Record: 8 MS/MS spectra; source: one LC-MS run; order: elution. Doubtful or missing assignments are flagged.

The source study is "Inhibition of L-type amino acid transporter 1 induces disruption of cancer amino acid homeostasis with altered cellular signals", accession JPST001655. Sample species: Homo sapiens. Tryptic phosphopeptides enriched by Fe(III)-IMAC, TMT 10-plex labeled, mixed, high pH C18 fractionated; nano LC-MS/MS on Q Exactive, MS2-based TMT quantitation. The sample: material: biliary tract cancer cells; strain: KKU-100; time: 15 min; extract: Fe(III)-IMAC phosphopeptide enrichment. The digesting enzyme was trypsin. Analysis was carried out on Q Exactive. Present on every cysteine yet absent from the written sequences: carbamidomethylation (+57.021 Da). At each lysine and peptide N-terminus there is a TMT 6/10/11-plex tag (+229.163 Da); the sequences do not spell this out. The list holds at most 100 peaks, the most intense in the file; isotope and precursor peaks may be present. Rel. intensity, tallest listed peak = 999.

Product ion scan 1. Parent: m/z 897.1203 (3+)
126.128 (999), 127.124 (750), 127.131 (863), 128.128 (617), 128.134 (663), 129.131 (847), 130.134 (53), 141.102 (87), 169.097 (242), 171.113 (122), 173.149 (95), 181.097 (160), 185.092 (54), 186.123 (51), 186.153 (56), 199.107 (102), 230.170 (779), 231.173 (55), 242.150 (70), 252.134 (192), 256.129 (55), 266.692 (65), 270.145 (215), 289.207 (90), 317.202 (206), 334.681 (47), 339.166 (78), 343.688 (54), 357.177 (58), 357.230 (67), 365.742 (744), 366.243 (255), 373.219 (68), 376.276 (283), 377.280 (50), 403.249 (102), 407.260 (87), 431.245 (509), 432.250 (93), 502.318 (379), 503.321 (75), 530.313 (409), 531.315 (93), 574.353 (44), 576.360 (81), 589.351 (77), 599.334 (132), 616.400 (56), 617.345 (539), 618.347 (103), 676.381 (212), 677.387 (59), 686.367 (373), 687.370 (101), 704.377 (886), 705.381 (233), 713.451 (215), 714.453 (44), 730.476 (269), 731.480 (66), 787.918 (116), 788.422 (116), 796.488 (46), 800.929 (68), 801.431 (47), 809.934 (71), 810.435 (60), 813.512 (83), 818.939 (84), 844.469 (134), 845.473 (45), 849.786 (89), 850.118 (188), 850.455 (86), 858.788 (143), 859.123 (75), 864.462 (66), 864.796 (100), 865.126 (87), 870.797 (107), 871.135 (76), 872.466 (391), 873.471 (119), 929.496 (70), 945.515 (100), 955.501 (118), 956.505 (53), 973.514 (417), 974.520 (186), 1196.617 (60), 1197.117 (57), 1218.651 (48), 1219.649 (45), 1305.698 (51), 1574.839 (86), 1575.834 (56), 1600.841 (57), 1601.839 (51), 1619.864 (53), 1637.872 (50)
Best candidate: SNVSSPATPTASSSSSTT(ph)PTRK
Reliability: very likely, 85%
PTMs: phosphorylation on T18
Elemental formula: C102[13C]8H188N29[15N]2O44P
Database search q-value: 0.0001
Ions assigned: 126.128: reporter; 704.377: b5; 127.131: reporter; 129.131: reporter; 230.170: intact tag; 127.124: reporter; 365.742: y4^2+; 128.134: reporter; 128.128: reporter; 617.345: b4; 431.245: b2; 973.514: b8; 530.313: b3; 872.466: b7; 502.318: a3; 686.367: b5-18; 376.276: y1; 730.476: y4; 366.243: y4^2+ 13C; 169.097: int(PA); 705.381: b5 13C; 270.145: int(PAT); 713.451: y4-17; 676.381: a5; 317.202: b1; 252.134: int(PAT-18); 974.520: b8 13C; 181.097: int(TP-18); 844.469: a7; 599.334: b4-18; 171.113: int(TP-28); 873.471: b7 13C; 955.501: b8-18; 618.347: b4 13C; 199.107: int(TP); 403.249: a2; 687.370: b5-18 13C; 864.796: p-98^3+ 13C; 945.515: a8; 432.250: b2 13C; 531.315: b3 13C; 289.207: a1; 865.126: p-98^3+ 13C2; 407.260: y5-98^2+; 141.102: int(PA-28); 813.512: y5-98; 589.351: a4; 503.321: a3 13C; 809.934: y14-98^2+; 357.230: y4-17^2+; 731.480: y4 13C; 864.462: p-98^3+; 266.692: y2^2+; 810.435: y14-98^2+ 13C; 677.387: a5 13C; 357.177: int(SPAT); 616.400: y3-17; 256.129: int(SPA); 231.173: intact tag 13C; 185.092: int(SP); 956.505: b8-18 13C; 130.134: reporter; 377.280: y1 13C; 845.473: a7 13C; 714.453: y4-17 13C

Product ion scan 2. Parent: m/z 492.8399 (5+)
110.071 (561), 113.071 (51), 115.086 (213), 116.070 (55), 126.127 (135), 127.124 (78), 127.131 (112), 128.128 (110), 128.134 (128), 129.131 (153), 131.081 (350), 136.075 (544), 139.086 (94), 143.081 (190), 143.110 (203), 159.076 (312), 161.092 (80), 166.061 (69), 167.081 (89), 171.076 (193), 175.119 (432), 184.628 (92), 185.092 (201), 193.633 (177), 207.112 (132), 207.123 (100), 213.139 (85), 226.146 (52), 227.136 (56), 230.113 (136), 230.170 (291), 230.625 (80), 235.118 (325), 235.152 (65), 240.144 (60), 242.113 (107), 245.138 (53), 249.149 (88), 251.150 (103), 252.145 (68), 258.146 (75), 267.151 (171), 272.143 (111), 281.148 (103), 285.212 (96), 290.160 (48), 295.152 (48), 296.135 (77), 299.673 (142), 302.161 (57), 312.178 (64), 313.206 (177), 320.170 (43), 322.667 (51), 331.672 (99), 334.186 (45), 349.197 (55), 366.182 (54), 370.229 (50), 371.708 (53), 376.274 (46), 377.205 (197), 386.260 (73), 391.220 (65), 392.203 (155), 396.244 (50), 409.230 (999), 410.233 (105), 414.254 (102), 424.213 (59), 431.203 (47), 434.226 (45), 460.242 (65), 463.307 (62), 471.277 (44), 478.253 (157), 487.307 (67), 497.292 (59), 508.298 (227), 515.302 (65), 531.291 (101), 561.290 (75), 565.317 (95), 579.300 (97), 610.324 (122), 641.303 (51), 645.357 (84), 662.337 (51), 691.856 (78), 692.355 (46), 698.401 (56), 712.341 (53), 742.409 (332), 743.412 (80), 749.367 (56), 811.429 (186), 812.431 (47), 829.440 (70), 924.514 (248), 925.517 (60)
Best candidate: M(ox)TTTSAAAYGTHLS(ph)PHVPHR
Reliability: very likely, 95%
PTMs: oxidation on M1 and phosphorylation on S14
Elemental formula: C100[13C]4H164N30[15N]O34PS
Ions assigned: 409.230: y3; 110.071: imm. H; 136.075: imm. Y; 175.119: y1; 131.081: int(SA-28); 742.409: y6; 235.118: int(PH); 159.076: int(SA); 230.170: intact tag; 924.514: y8-98; 508.298: y4; 115.086: int(AA-28); 377.205: b1; 143.081: int(AA); 811.429: y7-98; 478.253: b2; 392.203: y3-17; 129.131: reporter; 230.113: int(SAA); 126.127: reporter; 128.134: reporter; 610.324: y11-98^2+; 127.131: reporter; 128.128: reporter; 410.233: y3 13C; 251.150: int(HL); 414.254: b2-64; 531.291: y9-98^2+; 207.123: int(PH-28); 579.300: b3; 645.357: y5; 743.412: y6 13C; 127.124: reporter; 691.856: y12-98^2+; 296.135: int(GTH); 561.290: b3-18; 460.242: b2-18; 391.220: y3-18; 515.302: b3-64; 312.178: y2; 925.517: y8-98 13C; 749.367: b5-18; 371.708: y6^2+; 662.337: b4-18; 295.152: y2-17; 812.431: y7-98 13C; 692.355: y12-98^2+ 13C; 334.186: int(PHV)

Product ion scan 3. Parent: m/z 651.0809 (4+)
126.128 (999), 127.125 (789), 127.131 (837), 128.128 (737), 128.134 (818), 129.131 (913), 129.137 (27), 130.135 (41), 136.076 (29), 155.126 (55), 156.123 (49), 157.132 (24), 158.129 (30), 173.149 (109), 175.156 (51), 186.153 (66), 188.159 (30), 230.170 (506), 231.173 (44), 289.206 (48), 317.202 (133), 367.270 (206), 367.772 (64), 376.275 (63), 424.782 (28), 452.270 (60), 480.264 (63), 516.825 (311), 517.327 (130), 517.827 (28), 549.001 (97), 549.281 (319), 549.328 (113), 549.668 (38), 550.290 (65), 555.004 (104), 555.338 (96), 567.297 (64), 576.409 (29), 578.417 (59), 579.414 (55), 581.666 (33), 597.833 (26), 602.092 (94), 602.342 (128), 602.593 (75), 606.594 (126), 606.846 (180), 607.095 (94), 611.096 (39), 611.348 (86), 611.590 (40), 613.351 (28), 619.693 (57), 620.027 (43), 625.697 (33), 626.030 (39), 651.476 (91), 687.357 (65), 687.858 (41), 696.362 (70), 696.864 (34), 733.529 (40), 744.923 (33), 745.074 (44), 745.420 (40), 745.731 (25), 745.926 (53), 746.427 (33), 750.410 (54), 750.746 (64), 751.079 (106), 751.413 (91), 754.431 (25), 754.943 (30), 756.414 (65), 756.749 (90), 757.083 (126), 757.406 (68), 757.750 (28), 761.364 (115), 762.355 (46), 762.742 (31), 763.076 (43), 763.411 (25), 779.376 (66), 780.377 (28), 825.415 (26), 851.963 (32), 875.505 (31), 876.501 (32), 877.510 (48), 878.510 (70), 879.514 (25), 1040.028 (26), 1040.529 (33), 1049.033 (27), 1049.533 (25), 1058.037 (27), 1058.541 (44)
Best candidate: SYS(ph)PDGKES(ph)PSDKK
Reliability: very likely, 85%
Other possibilities: SYSPDGKES(ph)PS(ph)DKK, long shot, 10%
Too few site-determining ions to place the modification firmly.
PTMs: phosphorylation on S3 and phosphorylation on S9
Elemental formula: C96[13C]16H183N21[15N]4O40P2
Ions assigned (best match): 126.128: reporter; 129.131: reporter; 127.131: reporter; 128.134: reporter; 127.125: reporter; 128.128: reporter; 230.170: intact tag; 549.281: b3-98; 516.825: y5^2+; 367.270: y2^2+; 317.202: b1; 517.327: y5^2+ 13C; 761.364: b5-98; 367.772: y2^2+ 13C; 480.264: b2; 376.275: y1; 452.270: a2; 289.206: a1; 231.173: intact tag 13C; 130.135: reporter; 733.529: y2; 136.076: imm. Y; 424.782: y3^2+; 517.827: y5^2+ 13C2; 129.137: reporter

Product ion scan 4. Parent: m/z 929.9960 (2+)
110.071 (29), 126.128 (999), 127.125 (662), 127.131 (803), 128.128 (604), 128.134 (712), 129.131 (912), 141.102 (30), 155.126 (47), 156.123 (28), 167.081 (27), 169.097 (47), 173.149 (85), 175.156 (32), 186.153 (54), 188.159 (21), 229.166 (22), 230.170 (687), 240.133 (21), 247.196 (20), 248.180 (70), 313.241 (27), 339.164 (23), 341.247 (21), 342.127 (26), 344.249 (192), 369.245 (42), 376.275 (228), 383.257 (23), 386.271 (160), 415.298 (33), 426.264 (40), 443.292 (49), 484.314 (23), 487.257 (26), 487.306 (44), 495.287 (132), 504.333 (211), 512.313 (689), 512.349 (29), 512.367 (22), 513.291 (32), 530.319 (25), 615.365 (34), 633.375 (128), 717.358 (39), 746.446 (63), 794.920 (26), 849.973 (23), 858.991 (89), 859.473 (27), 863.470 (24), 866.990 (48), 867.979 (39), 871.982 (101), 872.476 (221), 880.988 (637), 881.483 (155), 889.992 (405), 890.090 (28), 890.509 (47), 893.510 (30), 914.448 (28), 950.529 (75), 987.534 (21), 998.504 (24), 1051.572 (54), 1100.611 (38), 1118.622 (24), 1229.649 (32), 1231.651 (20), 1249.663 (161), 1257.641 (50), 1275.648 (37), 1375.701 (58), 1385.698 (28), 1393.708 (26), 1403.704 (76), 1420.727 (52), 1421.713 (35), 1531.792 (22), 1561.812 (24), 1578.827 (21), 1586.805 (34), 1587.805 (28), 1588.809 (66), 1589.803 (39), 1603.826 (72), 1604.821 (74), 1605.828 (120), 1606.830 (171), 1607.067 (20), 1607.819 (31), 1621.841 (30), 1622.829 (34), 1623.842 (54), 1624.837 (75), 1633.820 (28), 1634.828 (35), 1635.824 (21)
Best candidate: RGSPT(ph)TGFIEQK
Reliability: toss-up, 40%
Other possibilities: RGSPTT(ph)GFIEQK, long shot, 35%; RGS(ph)PTTGFIEQK, long shot, 20%
Too few site-determining ions to place the modification firmly.
Ions assigned (best match): 126.128: reporter; 129.131: reporter; 127.131: reporter; 128.134: reporter; 512.313: b3-18; 230.170: intact tag; 127.125: reporter; 128.128: reporter; 376.275: y1; 504.333: y2; 386.271: b1; 633.375: y3; 443.292: b2; 487.306: y2-17; 426.264: b2-17; 615.365: y3-18; 415.298: a2; 513.291: b3-17; 530.319: b3

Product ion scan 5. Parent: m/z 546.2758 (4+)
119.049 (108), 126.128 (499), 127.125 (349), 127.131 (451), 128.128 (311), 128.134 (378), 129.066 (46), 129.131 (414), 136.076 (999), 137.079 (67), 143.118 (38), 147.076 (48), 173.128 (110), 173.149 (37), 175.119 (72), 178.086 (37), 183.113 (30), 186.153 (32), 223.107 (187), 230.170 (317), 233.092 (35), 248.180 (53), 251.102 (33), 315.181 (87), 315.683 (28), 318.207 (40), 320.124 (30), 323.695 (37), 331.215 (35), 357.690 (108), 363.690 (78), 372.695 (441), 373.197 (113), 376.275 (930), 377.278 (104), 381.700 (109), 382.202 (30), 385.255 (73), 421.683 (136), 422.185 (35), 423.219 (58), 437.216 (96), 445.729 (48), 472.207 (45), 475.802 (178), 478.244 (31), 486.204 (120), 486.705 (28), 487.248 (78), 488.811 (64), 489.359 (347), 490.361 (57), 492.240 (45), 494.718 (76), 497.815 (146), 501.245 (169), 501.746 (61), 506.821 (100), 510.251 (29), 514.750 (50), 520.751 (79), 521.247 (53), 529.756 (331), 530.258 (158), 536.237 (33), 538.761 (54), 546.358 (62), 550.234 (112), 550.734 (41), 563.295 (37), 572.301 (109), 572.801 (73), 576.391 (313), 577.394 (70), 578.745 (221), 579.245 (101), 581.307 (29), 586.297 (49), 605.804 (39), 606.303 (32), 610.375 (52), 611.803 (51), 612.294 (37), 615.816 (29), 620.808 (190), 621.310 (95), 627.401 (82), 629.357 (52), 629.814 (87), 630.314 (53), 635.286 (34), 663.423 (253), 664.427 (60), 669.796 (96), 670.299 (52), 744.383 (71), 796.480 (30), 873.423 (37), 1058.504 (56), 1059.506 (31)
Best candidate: RSSS(ph)DEQGLSYSSLK
Reliability: likely, 80%
Other possibilities: RSS(ph)SDEQGLSYSSLK, long shot, 10%; RS(ph)SSDEQGLSYSSLK, long shot, 5%
Too few site-determining ions to place the modification firmly.
Ions assigned (best match): 136.076: imm. Y; 376.275: y1; 126.128: reporter; 127.131: reporter; 372.695: b5-98^2+; 129.131: reporter; 128.134: reporter; 127.125: reporter; 489.359: y2; 529.756: b8-98^2+; 230.170: intact tag; 576.391: y3; 128.128: reporter; 663.423: y4; 578.745: b8^2+; 223.107: int(SY-28); 501.245: b7-98^2+; 530.258: b8-98^2+ 13C; 421.683: b5^2+; 486.204: b6^2+; 373.197: b5-98^2+ 13C; 550.234: b7^2+; 377.278: y1 13C; 579.245: b8^2+ 13C; 437.216: b6-98^2+; 669.796: b10-18^2+; 629.814: b10-98^2+; 315.181: b4-98^2+; 744.383: b5-98; 577.394: y3 13C; 137.079: imm. Y 13C; 501.746: b7-98^2+ 13C; 664.427: y4 13C; 490.361: y2 13C; 1058.504: b8-98; 630.314: b10-98^2+ 13C; 670.299: b10-18^2+ 13C; 629.357: b4-98; 586.297: b9-98^2+; 550.734: b7^2+ 13C; 873.423: b6-98; 422.185: b5^2+ 13C; 233.092: int(SY-18); 635.286: b9^2+; 251.102: int(SY); 1059.506: b8-98 13C; 486.705: b6^2+ 13C; 315.683: b4-98^2+ 13C

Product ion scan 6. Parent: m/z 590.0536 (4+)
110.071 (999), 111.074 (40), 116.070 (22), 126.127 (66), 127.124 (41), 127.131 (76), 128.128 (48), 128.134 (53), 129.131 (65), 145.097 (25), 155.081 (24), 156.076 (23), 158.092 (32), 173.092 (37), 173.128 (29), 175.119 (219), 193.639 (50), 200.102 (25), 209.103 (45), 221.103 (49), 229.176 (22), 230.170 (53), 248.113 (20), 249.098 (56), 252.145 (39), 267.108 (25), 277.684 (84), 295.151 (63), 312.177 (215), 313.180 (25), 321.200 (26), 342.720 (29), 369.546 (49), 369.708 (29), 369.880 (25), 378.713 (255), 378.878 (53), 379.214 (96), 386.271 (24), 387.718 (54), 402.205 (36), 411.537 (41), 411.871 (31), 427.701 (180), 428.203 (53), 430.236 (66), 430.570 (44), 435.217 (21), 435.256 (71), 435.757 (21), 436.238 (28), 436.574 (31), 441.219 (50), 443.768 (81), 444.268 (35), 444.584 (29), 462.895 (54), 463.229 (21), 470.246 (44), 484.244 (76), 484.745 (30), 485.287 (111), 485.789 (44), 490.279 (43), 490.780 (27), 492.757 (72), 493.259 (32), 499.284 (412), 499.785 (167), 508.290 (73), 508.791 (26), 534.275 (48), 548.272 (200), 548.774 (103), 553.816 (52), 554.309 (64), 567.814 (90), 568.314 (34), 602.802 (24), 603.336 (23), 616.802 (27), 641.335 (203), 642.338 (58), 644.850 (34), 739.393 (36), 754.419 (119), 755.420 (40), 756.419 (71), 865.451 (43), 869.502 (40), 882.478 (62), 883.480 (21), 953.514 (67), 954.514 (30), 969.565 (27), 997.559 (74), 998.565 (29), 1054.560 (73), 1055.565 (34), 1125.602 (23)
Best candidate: RVS(ph)SDLQHATAQLSLEHR
Reliability: very likely, 85%
Other possibilities: RVSS(ph)DLQHATAQLSLEHR, long shot, 10%
Too few site-determining ions to place the modification firmly.
PTMs: phosphorylation on S3
Elemental formula: C93[13C]4H163N31[15N]O34P
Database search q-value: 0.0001
Ions assigned (best match): 110.071: imm. H; 499.284: b7-98^2+; 378.713: b5-98^2+; 175.119: y1; 312.177: y2; 641.335: y5; 548.272: b7^2+; 427.701: b5^2+; 499.785: b7-98^2+ 13C; 754.419: y6; 548.774: b7^2+ 13C; 379.214: b5-98^2+ 13C; 567.814: b8-98^2+; 277.684: b3-98^2+; 127.131: reporter; 484.244: b6^2+; 997.559: b7-98; 1054.560: y9; 435.256: b6-98^2+; 756.419: b5-98; 953.514: y8; 126.127: reporter; 129.131: reporter; 554.309: y4; 295.151: y2-17; 882.478: y7; 642.338: y5 13C; 249.098: int(EH-18); 428.203: b5^2+ 13C; 128.134: reporter; 230.170: intact tag; 193.639: b1^2+; 441.219: y3; 128.128: reporter; 209.103: int(HA); 865.451: y7-17; 127.124: reporter; 411.537: b8^3+; 869.502: b6-98; 111.074: imm. H 13C; 755.420: y6 13C; 252.145: y6^3+; 173.092: int(AT); 1055.565: y9 13C; 568.314: b8-98^2+ 13C; 158.092: y1-17; 411.871: b8^3+ 13C; 954.514: y8 13C; 484.745: b6^2+ 13C; 998.565: b7-98 13C; 616.802: b8^2+; 321.200: b4-98^2+; 200.102: int(AQ); 267.108: int(EH); 145.097: int(AT-28); 313.180: y2 13C; 155.081: int(AT-18); 386.271: b1; 603.336: b9-98^2+; 1125.602: y10; 883.480: y7 13C; 435.217: b9^3+; 435.757: b6-98^2+ 13C

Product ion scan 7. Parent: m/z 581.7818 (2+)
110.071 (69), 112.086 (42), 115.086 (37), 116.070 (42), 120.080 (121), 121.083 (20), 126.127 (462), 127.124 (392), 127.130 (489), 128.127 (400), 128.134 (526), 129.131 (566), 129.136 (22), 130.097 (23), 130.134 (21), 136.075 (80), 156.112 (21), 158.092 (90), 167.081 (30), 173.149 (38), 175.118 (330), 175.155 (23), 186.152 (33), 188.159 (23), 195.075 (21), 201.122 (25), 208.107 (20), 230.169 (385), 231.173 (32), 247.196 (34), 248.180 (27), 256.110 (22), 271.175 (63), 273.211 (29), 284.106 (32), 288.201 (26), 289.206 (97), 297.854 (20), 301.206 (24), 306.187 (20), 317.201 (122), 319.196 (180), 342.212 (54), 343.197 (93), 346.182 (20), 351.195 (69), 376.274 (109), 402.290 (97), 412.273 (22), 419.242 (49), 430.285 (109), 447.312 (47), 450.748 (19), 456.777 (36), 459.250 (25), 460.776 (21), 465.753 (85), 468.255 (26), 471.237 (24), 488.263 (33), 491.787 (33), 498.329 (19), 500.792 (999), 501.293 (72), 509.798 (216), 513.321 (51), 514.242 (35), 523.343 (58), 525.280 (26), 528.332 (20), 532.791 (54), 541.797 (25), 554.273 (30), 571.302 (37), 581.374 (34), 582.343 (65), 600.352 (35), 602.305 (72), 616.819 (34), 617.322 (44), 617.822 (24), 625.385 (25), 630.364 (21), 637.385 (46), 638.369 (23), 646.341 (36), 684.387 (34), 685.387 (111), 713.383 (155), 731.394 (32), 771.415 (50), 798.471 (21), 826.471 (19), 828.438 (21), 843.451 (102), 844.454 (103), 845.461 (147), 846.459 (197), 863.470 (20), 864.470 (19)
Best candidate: SLM(ox)S(ph)MIR
Reliability: near certain, 99%
PTMs: oxidation on M3 and phosphorylation on S4
Elemental formula: C42[13C]4H85N11[15N]O16PS2
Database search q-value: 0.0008
Ions assigned: 129.131: reporter; 128.134: reporter; 127.130: reporter; 126.127: reporter; 128.127: reporter; 127.124: reporter; 230.169: intact tag; 175.118: y1; 317.201: b1; 430.285: b2; 289.206: a1; 402.290: a2; 158.092: y1-17; 271.175: y2-17; 532.791: p-98^2+; 513.321: b3-64; 419.242: y3; 112.086: imm. R-17; 646.341: b4-98; 488.263: y4-98; 231.173: intact tag 13C; 288.201: y2; 412.273: b2-18; 129.136: reporter; 130.134: reporter

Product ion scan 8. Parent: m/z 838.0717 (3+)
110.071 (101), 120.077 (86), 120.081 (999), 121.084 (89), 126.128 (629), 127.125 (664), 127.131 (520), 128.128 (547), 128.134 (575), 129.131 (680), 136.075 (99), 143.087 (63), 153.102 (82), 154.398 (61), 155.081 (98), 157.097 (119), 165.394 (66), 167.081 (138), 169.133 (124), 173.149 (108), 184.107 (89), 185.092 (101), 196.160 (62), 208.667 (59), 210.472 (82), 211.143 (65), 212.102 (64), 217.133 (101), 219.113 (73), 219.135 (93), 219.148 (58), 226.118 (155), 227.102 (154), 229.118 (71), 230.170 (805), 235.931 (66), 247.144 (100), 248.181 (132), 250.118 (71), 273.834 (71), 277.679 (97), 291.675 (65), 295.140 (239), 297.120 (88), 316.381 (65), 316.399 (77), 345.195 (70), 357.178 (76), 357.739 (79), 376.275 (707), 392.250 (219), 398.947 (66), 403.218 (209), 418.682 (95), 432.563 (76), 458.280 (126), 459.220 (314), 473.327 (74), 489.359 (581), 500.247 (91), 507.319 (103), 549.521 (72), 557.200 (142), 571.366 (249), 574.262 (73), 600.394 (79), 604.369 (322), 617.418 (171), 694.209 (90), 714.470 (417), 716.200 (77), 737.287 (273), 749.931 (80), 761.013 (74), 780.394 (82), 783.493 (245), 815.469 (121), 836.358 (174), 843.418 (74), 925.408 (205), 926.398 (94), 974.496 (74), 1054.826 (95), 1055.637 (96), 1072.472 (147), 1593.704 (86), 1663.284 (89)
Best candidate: CS(ph)PTVAFVEFPSS(ph)PQLK
Reliability: near certain, 98%
PTMs: phosphorylation on S2 and phosphorylation on S13
Elemental formula: C102[13C]8H174N22[15N]2O36P2S
Ions assigned: 120.081: imm. F; 230.170: intact tag; 376.275: y1; 129.131: reporter; 127.125: reporter; 126.128: reporter; 489.359: y2; 128.134: reporter; 128.128: reporter; 127.131: reporter; 714.470: y4; 459.220: b2-98; 737.287: b4-18; 783.493: y5-98; 392.250: y5-98^2+; 925.408: b6; 836.358: b5-18; 617.418: y3; 226.118: int(PQ); 1072.472: b7; 557.200: b2; 167.081: int(PS-18); 157.097: int(PS-28); 185.092: int(PS); 247.144: int(FV); 121.084: imm. F 13C; 600.394: y3-17; 357.739: y4^2+; 974.496: b7-98; 219.113: int(AF); 229.118: int(VE); 219.148: int(FV-28)